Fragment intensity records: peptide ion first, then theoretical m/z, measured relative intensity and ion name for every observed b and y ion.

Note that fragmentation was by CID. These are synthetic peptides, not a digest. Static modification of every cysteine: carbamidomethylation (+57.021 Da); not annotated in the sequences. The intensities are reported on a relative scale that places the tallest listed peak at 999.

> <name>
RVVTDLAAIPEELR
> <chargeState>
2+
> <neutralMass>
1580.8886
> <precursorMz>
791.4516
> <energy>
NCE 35
256.177,1 b2; 288.203,194 y2
355.245,12 b3; 378.224,1 b7(2+)
413.743,3 b8(2+); 414.235,3 y7(2+)
417.246,89 y3; 456.293,28 b4
470.285,15 b9(2+); 546.288,12 y4
571.320,808 b5; 583.332,36 b11(2+)
614.333,10 y11(2+); 643.341,202 y5
684.404,43 b6; 704.396,18 b13(2+)
713.401,9 y13(2+); 755.441,52 b7
756.425,73 y6; 826.478,111 b8
827.462,93 y7; 898.499,90 y8
939.562,393 b9; 1011.583,999 y9
1036.615,7 b10; 1126.610,51 y10
1165.658,158 b11; 1227.658,28 y11
1294.700,355 b12; 1326.726,49 y12
1407.784,87 b13; 1425.795,83 y13

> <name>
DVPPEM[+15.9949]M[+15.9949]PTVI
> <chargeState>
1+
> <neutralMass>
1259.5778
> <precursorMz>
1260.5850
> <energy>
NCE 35
409.208,1 b4; 429.271,1 y4
576.306,7 y5; 685.286,4 b6
723.342,9 y6; 832.322,54 b7
852.384,2 y7; 929.374,2 b8
949.437,12 y8; 1030.422,17 b9
1046.490,999 y9; 1129.490,219 b10
1145.558,21 y10

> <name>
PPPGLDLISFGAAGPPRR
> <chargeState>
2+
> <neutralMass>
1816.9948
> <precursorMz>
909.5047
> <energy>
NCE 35
292.166,5 b3; 331.220,9 y2
349.187,13 b4; 428.273,5 y3
462.271,78 b5; 508.275,20 y10(2+)
525.326,23 y4; 577.298,287 b6
582.347,25 y5; 621.359,277 y12(2+)
653.384,27 y6; 678.873,43 y13(2+)
690.382,35 b7; 724.421,22 y7
735.415,53 y14(2+); 763.926,53 y15(2+)
781.443,57 y8; 803.466,168 b8
812.452,999 y16(2+); 822.449,96 b17(2+)
860.978,540 y17(2+); 890.498,50 b9
928.511,38 y9; 1015.543,81 y10
1037.567,23 b10; 1094.588,22 b11
1128.627,31 y11; 1165.625,22 b12
1236.662,35 b13; 1241.711,408 y12
1293.684,21 b14; 1356.738,24 y13
1390.737,10 b15; 1469.822,6 y14
1487.789,6 b16; 1526.844,13 y15
1623.897,78 y16; 1643.890,240 b17
1720.949,2 y17

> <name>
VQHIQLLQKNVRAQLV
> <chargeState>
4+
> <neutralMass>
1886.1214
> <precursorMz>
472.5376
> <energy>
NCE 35
183.100,11 b3(2+); 228.134,73 b2
231.170,80 y2; 239.642,7 b4(2+)
303.672,64 b5(2+); 343.221,7 y6(2+)
359.229,13 y3; 360.214,49 b6(2+)
363.557,5 b9(3+); 365.193,79 b3
390.244,16 y10(3+); 400.243,40 y7(2+)
401.572,31 b10(3+); 416.756,165 b7(2+)
427.938,29 y11(3+); 430.266,16 y4
464.290,61 y8(2+); 478.277,51 b4
480.785,120 b8(2+); 486.628,77 b12(3+)
508.319,53 y13(3+); 510.307,65 b13(3+)
528.320,83 y9(2+); 544.832,58 b9(2+)
590.688,114 b15(3+); 601.854,86 b10(2+)
606.336,52 b5; 641.404,167 y11(2+)
651.388,44 b11(2+); 685.436,20 y6
705.433,40 y12(2+); 719.420,69 b6
729.439,16 b12(2+); 761.975,19 y13(2+)
764.957,23 b13(2+); 799.478,19 y7
828.986,999 b14(2+); 830.504,71 y14(2+)
832.504,59 b7; 894.534,2 y15(2+)
927.573,1 y8; 960.562,42 b8
1088.657,1 b9; 1202.700,1 b10

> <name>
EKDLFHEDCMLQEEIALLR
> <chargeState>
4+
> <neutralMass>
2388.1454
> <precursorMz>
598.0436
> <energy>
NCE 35
175.119,14 y1; 187.090,1 b3(2+)
201.147,2 y3(2+); 236.666,13 y4(2+)
257.466,1 b6(3+); 258.145,23 b2
288.203,175 y2; 293.208,55 y5(2+)
300.480,1 b7(3+); 357.729,26 y6(2+)
373.172,11 b3; 392.166,1 b9(3+)
401.287,422 y3; 422.250,50 y7(2+)
435.846,11 b10(3+); 450.217,7 b7(2+)
472.324,868 y4; 473.541,282 b11(3+)
486.256,79 b4; 486.280,79 y8(2+)
507.730,7 b8(2+); 516.227,184 b12(3+)
559.241,355 b13(3+); 585.408,402 y5
586.283,145 y14(3+); 587.745,75 b9(2+)
602.255,79 b14(3+); 608.342,10 y10(2+)
635.306,6 y15(3+); 639.950,445 b15(3+)
653.266,362 b10(2+); 673.001,5 y16(3+)
701.324,280 b17(3+); 709.808,264 b11(2+)
714.451,139 y6; 739.018,141 b18(3+)
745.871,6 y12(2+); 754.042,6 y18(3+)
770.383,6 b6; 773.837,464 b12(2+)
838.358,282 b13(2+); 843.493,170 y7
878.921,1 y14(2+); 899.426,6 b7
902.879,999 b14(2+); 952.456,12 y15(2+)
959.422,124 b15(2+); 971.552,37 y8
994.940,161 b16(2+); 1008.998,1 y16(2+)
1014.453,2 b8; 1051.482,49 b17(2+)
1066.511,2 y17(2+); 1084.636,3 y9
1174.483,1 b9; 1305.524,1 b10

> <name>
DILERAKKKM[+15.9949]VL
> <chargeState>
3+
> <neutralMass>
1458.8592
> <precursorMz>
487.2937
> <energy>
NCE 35
229.118,115 b2; 231.170,15 y2
314.177,4 b5(2+); 317.701,19 y5(2+)
342.202,21 b3; 349.695,3 b6(2+)
378.206,11 y3; 381.749,5 y6(2+)
413.743,10 b7(2+); 417.267,14 y7(2+)
471.245,18 b4; 477.790,44 b8(2+)
495.318,64 y8(2+); 506.301,23 y4
541.838,58 b9(2+); 559.839,167 y9(2+)
615.355,44 b10(2+); 616.381,999 y10(2+)
627.346,9 b5; 634.396,57 y5
664.890,154 b11(2+); 672.923,8 y11(2+)
698.383,11 b6; 762.491,6 y6
826.478,25 b7; 833.528,5 y7
954.573,4 b8; 1082.668,1 b9

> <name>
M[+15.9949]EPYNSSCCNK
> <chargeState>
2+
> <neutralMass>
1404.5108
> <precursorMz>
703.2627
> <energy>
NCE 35
261.156,17 y2; 277.085,157 b2
374.138,8 b3; 378.144,1 y6(2+)
421.186,33 y3; 435.166,2 y7(2+)
516.697,3 y8(2+); 537.201,45 b4
565.224,760 y9(2+); 581.217,61 y4
629.745,7 y10(2+); 651.244,95 b5
668.249,107 y5; 738.276,54 b6
755.281,183 y6; 825.308,22 b7
869.324,145 y7; 985.339,22 b8
1032.387,28 y8; 1129.440,999 y9
1145.370,10 b9; 1258.483,9 y10
1259.413,26 b10

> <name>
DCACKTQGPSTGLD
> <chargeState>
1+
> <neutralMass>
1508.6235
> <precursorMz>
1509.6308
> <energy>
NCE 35
507.133,74 b4; 589.283,36 y6
635.228,56 b5; 646.304,108 y7
736.275,189 b6; 774.363,63 y8
864.334,380 b7; 875.411,108 y9
921.355,193 b8; 1003.505,143 y10
1018.408,16 b9; 1105.440,34 b10
1163.536,108 y11; 1206.488,150 b11
1234.573,159 y12; 1263.509,36 b12
1376.593,574 b13; 1394.604,999 y13

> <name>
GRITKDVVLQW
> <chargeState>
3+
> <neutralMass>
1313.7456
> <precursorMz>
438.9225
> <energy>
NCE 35
205.097,174 y1; 214.130,1 b2
278.682,5 b5(2+); 327.214,4 b3
333.156,23 y2; 336.195,4 b6(2+)
385.730,68 b7(2+); 428.262,44 b4
435.264,1 b8(2+); 444.253,1 y7(2+)
446.240,7 y3; 491.806,143 b9(2+)
494.777,1 y8(2+); 545.308,8 y4
551.319,1 y9(2+); 555.835,999 b10(2+)
556.357,999 b5; 629.369,1 y10(2+)
644.377,1 y5; 671.383,9 b6
759.404,1 y6; 770.452,4 b7
869.520,1 b8; 982.604,1 b9

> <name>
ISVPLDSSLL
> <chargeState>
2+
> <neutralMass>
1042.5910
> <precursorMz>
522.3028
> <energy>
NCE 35
201.123,67 b2; 245.186,190 y2
300.192,115 b3; 332.218,95 y3
397.245,35 b4; 419.250,653 y4
510.329,298 b5; 534.277,203 y5
625.356,706 b6; 647.361,66 y6
712.388,134 b7; 744.414,999 y7
799.420,380 b8; 843.482,22 y8
912.504,671 b9; 930.514,68 y9

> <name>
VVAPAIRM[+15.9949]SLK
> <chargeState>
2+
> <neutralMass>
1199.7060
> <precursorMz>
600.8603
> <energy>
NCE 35
199.144,109 b2; 260.197,19 y2
270.181,55 b3; 347.229,15 y3
354.232,5 b7(2+); 367.234,7 b4
382.228,11 y6(2+); 417.747,12 y7(2+)
438.271,28 b5; 466.273,863 y8(2+)
471.266,25 b9(2+); 494.264,39 y4
501.792,999 y9(2+); 527.807,32 b10(2+)
551.326,139 y10(2+); 551.355,139 b6
650.365,51 y5; 707.456,27 b7
763.449,47 y6; 834.487,30 y7
854.492,14 b8; 931.539,337 y8
941.524,33 b9; 1002.576,176 y9
1054.608,132 b10; 1101.645,7 y10

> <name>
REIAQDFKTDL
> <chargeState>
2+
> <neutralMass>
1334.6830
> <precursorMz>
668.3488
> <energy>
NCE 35
247.129,17 y2; 286.151,34 b2
312.174,1 y5(2+); 348.177,34 y3
357.182,36 b6(2+); 369.687,2 y6(2+)
399.235,65 b3; 469.235,2 y8(2+)
470.272,84 b4; 476.271,93 y4
494.764,25 b8(2+); 545.288,431 b9(2+)
590.298,14 y10(2+); 598.331,174 b5
602.801,999 b10(2+); 623.340,534 y5
713.358,970 b6; 738.367,50 y6
860.426,479 b7; 866.425,9 y7
937.463,19 y8; 988.521,422 b8
1050.547,13 y9; 1089.569,13 b9
1179.589,5 y10; 1204.596,1 b10

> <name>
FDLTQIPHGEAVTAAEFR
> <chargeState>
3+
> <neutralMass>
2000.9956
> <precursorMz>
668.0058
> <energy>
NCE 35
226.119,1 y3(2+); 263.103,122 b2
297.156,2 y5(2+); 322.187,50 y2
347.680,30 y6(2+); 376.187,53 b3
397.214,4 y7(2+); 451.230,27 y3
477.234,59 b4; 497.254,2 y9(2+)
505.259,4 b9(2+); 522.267,108 y4
569.780,22 b10(2+); 593.304,93 y5
594.294,101 y11(2+); 605.293,112 b5
605.299,112 b11(2+); 642.820,241 y12(2+)
654.833,75 b12(2+); 694.352,165 y6
699.362,311 y13(2+); 705.357,56 b13(2+)
718.377,86 b6; 740.875,30 b14(2+)
763.392,490 y14(2+); 776.394,31 b15(2+)
793.420,40 y7; 813.915,789 y15(2+)
815.430,216 b7; 840.915,27 b16(2+)
864.457,25 y8; 870.457,999 y16(2+)
914.449,4 b17(2+); 927.971,163 y17(2+)
952.489,4 b8; 993.500,6 y9
1009.510,1 b9; 1050.521,21 y10
1138.553,5 b10; 1187.580,3 y11
1209.590,9 b11; 1284.633,25 y12
1308.658,11 b12; 1397.717,1 y13
1409.706,1 b13; 1480.743,1 b14
1551.780,1 b15